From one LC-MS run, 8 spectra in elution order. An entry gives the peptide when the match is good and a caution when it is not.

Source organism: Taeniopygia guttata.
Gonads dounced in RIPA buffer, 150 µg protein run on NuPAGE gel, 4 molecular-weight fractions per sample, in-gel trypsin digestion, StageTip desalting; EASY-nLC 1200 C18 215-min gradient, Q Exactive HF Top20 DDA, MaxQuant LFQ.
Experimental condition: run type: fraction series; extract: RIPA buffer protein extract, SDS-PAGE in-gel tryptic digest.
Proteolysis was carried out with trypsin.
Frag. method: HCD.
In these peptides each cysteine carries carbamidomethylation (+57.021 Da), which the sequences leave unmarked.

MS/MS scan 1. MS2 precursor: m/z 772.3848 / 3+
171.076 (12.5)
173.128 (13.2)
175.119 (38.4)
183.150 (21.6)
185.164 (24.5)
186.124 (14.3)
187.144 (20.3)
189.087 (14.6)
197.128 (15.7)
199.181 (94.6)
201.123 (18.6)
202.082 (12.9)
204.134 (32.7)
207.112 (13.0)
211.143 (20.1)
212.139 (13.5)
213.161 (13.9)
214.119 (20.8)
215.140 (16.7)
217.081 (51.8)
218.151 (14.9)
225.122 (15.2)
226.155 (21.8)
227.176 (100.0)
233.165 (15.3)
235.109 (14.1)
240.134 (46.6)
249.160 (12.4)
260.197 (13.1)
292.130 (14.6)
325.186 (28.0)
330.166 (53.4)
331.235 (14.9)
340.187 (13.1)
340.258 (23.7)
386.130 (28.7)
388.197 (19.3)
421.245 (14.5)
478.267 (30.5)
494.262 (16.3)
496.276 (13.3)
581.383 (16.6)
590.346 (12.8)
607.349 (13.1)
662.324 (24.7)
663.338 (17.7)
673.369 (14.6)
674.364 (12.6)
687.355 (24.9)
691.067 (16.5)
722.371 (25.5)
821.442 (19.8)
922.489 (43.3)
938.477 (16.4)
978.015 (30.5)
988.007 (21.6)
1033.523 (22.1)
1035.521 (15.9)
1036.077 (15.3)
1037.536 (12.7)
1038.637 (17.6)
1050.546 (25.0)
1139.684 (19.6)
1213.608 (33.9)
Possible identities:
#1 DSNSLAYYNM(ox)TSGSLIHLALK isolated at M+1, likely
Marked peaks: b4-H2O = 386.130, y11 = 1139.684, y10 = 1038.637, y5 = 581.383, y3 = 331.235, y2 = 260.197

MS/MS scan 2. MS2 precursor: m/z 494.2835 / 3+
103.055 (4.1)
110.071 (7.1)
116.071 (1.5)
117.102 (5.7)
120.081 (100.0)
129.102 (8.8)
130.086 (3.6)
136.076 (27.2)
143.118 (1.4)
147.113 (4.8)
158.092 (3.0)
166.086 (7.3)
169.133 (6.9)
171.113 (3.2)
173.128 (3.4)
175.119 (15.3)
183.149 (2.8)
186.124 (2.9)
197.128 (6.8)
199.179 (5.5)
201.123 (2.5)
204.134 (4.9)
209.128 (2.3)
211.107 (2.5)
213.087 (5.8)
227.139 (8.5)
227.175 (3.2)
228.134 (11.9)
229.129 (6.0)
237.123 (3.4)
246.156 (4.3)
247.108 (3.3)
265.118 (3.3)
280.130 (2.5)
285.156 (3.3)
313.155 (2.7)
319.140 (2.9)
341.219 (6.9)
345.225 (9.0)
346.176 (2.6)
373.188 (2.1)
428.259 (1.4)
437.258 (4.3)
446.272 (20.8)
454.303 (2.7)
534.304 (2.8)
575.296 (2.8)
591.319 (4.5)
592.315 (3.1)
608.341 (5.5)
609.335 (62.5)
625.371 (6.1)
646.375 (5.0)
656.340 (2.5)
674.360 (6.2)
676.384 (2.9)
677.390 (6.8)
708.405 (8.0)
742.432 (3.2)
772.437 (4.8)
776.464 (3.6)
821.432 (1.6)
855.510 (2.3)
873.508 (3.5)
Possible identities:
#1 VQLLGNFVYTVAR isolated at M+1, near certain
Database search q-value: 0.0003; Protein: Albumin (LOC751979, A0A674HGM4)
Marked peaks: imm. F = 120.081, y5 = 609.335, imm. Y = 136.076, y4 = 446.272, y1 = 175.119, b2 = 228.134, y3 = 345.225, y6 = 708.405, b3 = 341.219, b6 = 625.371, y2-NH3 = 229.129, b6-NH3 = 608.341, internal-LL-CO = 199.179, b7 = 772.437, y5-H2O = 591.319, y2 = 246.156, internal-TV-CO = 173.128, internal-YT-CO = 237.123, internal-YT = 265.118, internal-LGN = 285.156, internal-YT-H2O = 247.108, internal-LL = 227.175, internal-LG = 171.113, y5-NH3 = 592.315, y1-NH3 = 158.092, internal-GNF = 319.140, b4 = 454.303, b2-NH3 = 211.107, internal-TV = 201.123, y4-H2O = 428.259, internal-LG-CO = 143.118

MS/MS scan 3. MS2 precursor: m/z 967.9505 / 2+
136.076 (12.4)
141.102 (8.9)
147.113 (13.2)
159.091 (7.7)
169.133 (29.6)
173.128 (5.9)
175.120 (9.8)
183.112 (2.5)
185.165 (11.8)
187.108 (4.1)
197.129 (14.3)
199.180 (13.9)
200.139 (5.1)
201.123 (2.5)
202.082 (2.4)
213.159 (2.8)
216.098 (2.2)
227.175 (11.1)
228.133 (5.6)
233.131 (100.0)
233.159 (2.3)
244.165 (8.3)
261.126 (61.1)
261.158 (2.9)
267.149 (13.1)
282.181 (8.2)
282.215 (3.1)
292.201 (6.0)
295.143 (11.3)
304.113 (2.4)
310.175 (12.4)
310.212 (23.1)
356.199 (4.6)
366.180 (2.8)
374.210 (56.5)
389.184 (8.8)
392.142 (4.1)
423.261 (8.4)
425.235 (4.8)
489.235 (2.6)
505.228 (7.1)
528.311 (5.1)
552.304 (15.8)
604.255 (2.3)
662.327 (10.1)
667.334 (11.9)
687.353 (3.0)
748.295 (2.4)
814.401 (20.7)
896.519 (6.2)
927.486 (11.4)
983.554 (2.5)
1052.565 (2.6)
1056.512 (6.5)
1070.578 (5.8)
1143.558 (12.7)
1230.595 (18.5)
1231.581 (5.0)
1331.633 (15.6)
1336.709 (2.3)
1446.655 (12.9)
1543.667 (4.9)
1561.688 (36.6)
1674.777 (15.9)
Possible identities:
#1 M(ox)LIDDTSSEIFDELYK, near certain
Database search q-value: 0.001; Protein: TNF alpha induced protein 8 like 3 (TNFAIP8L3, A0A674HKM8)
Marked peaks: a2 = 233.131, b2 = 261.126, b3 = 374.210, y13 = 1561.688, b3-CH4SO = 310.212, y6 = 814.401, y10 = 1230.595, y14 = 1674.777, y4 = 552.304, y11 = 1331.633, b2-CH4SO = 197.129, internal-LI-CO = 199.180, y1 = 147.113, y12 = 1446.655, y9 = 1143.558, imm. Y = 136.076, y2 = 310.175, y5 = 667.334, y7 = 927.486, internal-LI = 227.175, y3 = 423.261, internal-EIFD = 505.228, y8 = 1056.512, y13-H2O = 1543.667, b3-H2O = 356.199, internal-FDE = 392.142, internal-IF = 261.158, b4 = 489.235, internal-DTS = 304.113, b5 = 604.255

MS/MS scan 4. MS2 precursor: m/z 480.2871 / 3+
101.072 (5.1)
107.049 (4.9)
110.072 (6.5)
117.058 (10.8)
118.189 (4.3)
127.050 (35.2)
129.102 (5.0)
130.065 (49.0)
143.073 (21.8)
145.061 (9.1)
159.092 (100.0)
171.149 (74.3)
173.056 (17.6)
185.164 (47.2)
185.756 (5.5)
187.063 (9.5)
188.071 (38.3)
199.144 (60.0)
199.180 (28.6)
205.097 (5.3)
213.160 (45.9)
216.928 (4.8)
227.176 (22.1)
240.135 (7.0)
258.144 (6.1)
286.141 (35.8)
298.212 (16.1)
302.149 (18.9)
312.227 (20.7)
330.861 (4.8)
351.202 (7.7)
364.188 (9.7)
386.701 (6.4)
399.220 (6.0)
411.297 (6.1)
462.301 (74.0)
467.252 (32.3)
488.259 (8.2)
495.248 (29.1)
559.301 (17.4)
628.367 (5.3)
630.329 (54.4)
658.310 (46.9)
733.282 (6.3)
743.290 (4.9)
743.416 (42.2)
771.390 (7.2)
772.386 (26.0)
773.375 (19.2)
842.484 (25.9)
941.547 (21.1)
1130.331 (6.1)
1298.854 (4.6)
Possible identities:
#1 GDILVVVLAAHFGK, near certain
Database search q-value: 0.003
Marked peaks: y6 = 630.329, y7 = 743.416, b3 = 286.141, y8 = 842.484, y9 = 941.547, internal-LVV = 312.227, b2 = 173.056, y5 = 559.301, internal-VVV = 298.212, a2 = 145.061, y4 = 488.259, y3 = 351.202, imm. H = 110.072, internal-LVVV = 411.297, a3 = 258.144, b4 = 399.220, y1-H2O = 129.102

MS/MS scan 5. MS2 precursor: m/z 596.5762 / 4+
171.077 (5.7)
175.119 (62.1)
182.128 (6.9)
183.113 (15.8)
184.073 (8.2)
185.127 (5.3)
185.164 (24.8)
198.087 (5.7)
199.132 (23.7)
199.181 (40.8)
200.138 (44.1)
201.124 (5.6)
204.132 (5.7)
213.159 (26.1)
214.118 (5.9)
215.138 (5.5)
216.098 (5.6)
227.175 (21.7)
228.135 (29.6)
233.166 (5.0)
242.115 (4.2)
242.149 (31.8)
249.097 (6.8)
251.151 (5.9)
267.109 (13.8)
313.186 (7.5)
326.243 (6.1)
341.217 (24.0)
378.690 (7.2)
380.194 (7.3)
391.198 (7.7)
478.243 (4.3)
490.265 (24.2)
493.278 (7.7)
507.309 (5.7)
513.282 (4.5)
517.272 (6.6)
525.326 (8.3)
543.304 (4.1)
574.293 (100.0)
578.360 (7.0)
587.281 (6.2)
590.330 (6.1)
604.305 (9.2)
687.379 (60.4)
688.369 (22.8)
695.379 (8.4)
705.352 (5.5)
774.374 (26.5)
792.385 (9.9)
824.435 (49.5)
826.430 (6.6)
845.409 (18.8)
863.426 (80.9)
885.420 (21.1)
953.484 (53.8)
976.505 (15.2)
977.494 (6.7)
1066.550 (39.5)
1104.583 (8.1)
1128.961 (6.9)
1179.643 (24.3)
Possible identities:
#1 KFDVNTSAIQVLIEHIGNLDR isolated at M+1, near certain
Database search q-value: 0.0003; Protein: Clathrin heavy chain (CLTCL1, A0A674GN64)
Marked peaks: y5 = 574.293, b8 = 863.426, y1 = 175.119, y6 = 687.379, y8 = 953.484, y7 = 824.435, internal-QV-CO = 200.138, internal-LI-CO = 199.181, y9 = 1066.550, internal-IQ = 242.149, internal-QV = 228.135, b7-H2O = 774.374, internal-VL = 213.159, internal-VL-CO = 185.164, y10 = 1179.643, b4 = 490.265, internal-IQV = 341.217, internal-LI = 227.175, b8-H2O = 845.409, b9 = 976.505, internal-EH = 267.109, b7 = 792.385, b5 = 604.305, y12-NH3 2+ = 695.379, b10 = 1104.583, internal-LIEH = 493.278, b3 = 391.198, internal-AIQ = 313.186, internal-IEH = 380.194, internal-EH-H2O = 249.097, y4 = 517.272, b5-NH3 = 587.281, y10 2+ = 590.330, internal-VLI = 326.243, internal-HI = 251.151, internal-VN = 214.118, internal-NT-H2O = 198.087, internal-NT = 216.098, b6 = 705.352, internal-AI = 185.127

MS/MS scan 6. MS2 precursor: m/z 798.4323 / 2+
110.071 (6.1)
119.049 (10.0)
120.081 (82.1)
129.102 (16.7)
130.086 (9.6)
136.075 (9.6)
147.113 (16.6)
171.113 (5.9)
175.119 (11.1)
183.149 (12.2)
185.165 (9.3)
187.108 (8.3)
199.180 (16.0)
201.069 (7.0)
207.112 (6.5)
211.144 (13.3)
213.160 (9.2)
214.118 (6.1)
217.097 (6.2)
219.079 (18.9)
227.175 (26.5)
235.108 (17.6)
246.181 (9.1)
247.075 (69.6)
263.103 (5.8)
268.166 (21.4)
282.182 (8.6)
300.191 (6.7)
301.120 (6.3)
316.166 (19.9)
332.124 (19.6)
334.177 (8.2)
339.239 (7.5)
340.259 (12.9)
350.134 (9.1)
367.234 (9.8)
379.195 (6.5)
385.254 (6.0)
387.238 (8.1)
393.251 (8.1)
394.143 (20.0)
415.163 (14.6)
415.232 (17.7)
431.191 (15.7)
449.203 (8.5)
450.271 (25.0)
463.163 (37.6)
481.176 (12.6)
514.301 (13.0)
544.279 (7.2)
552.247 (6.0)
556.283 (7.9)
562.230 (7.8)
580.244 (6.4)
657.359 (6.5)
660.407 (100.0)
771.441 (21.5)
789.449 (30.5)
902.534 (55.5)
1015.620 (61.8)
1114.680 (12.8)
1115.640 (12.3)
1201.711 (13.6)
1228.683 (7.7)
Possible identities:
#1 MDFSVLLEPLGFVK isolated at M+1, near certain
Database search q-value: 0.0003; Protein: Synaptophysin like 1 (H0YXV5)
Marked peaks: y6 = 660.407, imm. F = 120.081, b2 = 247.075, y9 = 1015.620, y8 = 902.534, b4-H2O = 463.163, y7 = 789.449, internal-LL = 227.175, y4 = 450.271, y7-H2O = 771.441, internal-PLG = 268.166, b3 = 394.143, internal-FSV-H2O = 316.166, internal-DFS-H2O = 332.124, a2 = 219.079, internal-PLGF = 415.232, internal-FS = 235.108, y1-H2O = 129.102, y1 = 147.113, internal-LL-CO = 199.180, y11 = 1201.711, internal-PL = 211.144, internal-PLGFV = 514.301, y10 = 1114.680, b4 = 481.176, internal-PL-CO = 183.149, y1-NH3 = 130.086, internal-VL-CO = 185.165, internal-VL = 213.160, internal-DFS = 350.134, y2 = 246.181, internal-SVL-H2O = 282.182, internal-DFSV = 449.203, internal-SV = 187.108, internal-FSV = 334.177, y3 = 393.251, b5-H2O = 562.230, internal-SVL = 300.191, internal-FS-CO = 207.112, b5 = 580.244, internal-FS-H2O = 217.097, a5 = 552.247, internal-LG = 171.113, internal-DF = 263.103

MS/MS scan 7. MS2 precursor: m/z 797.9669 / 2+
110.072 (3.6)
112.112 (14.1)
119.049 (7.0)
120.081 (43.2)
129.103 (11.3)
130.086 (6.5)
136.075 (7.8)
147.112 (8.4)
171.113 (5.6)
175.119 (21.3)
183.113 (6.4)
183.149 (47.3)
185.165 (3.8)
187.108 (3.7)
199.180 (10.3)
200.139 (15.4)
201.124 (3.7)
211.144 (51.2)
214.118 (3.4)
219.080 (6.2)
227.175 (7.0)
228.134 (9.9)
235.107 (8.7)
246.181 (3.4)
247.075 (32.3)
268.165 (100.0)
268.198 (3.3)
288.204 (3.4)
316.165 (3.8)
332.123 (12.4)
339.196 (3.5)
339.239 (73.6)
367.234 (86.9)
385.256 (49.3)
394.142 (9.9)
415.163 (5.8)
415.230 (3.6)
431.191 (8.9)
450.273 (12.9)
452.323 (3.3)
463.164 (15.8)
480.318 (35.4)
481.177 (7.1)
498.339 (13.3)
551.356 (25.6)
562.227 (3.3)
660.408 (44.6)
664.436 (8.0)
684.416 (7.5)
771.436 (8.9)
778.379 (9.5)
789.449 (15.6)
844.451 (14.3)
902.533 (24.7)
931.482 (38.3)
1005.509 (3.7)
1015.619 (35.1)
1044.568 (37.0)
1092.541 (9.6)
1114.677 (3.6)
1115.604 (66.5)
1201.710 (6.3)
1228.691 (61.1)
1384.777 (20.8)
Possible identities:
#1 (+26)-LAGVIALSCWLPLR, very likely
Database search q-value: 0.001; Protein: Acyl-protein thioesterase 1 (LYPLA1, A0A674HNX0)
Marked peaks: b3 = 268.165, b4 = 367.234, a4 = 339.239, y9 = 1115.604, y10 = 1228.691, b2 = 211.144, y3 = 385.256, a2 = 183.149, y7 = 931.482, y8 = 1044.568, b5 = 480.318, b6 = 551.356, y1 = 175.119, y12 = 1384.777, parent-NH3 2+ = 789.449, y6 = 844.451, a1 = 112.112, y4 = 498.339, internal-AGV = 228.134, b7 = 664.436, y5 = 684.416, internal-LS-H2O = 183.113, internal-LS = 201.124, y2 = 288.204, a5 = 452.323

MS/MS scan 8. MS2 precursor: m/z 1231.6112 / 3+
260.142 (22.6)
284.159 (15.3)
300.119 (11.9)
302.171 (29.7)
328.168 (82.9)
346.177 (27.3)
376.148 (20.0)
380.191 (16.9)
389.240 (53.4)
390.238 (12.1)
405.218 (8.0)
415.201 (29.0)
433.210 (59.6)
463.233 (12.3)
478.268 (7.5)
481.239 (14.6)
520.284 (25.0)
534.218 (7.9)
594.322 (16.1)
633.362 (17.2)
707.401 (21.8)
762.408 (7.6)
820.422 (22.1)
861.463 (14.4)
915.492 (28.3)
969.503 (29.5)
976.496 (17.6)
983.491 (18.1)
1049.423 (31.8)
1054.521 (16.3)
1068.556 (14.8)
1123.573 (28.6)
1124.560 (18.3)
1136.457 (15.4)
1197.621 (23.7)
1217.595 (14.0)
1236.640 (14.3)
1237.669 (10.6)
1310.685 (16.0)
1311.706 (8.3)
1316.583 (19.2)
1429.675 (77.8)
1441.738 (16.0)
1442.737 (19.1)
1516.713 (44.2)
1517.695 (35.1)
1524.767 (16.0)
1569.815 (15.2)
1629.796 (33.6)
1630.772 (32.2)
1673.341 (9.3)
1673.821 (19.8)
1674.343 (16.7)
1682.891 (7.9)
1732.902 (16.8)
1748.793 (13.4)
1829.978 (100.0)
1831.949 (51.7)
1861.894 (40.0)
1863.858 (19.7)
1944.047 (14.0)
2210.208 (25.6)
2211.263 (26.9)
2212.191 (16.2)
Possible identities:
#1 MTISPDYAYGSTGHPGIIPPNATLIFDVELMKLE isolated at M+2, very likely
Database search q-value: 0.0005
Marked peaks: y16 = 1829.978, b3-H2O = 328.168, b4 = 433.210, y3 = 389.240, b18 = 1861.894, y30 2+ = 1629.796, internal-TIS = 302.171, b4-H2O = 415.201, y9 = 1123.573, y16 2+ = 915.492, b3 = 346.177, y20 = 2210.208, y4 = 520.284, internal-MK = 260.142, internal-PDY = 376.148, y8 = 976.496, y5 = 633.362, internal-PPNA = 380.191, y15 = 1732.902, internal-PPNATL = 594.322, internal-TIS-H2O = 284.159, internal-PPNAT = 481.239, y7 = 861.463, y10 = 1236.640, b17 = 1748.793, internal-SPD = 300.119, y31 2+ = 1673.341, a4 = 405.218, y6 = 762.408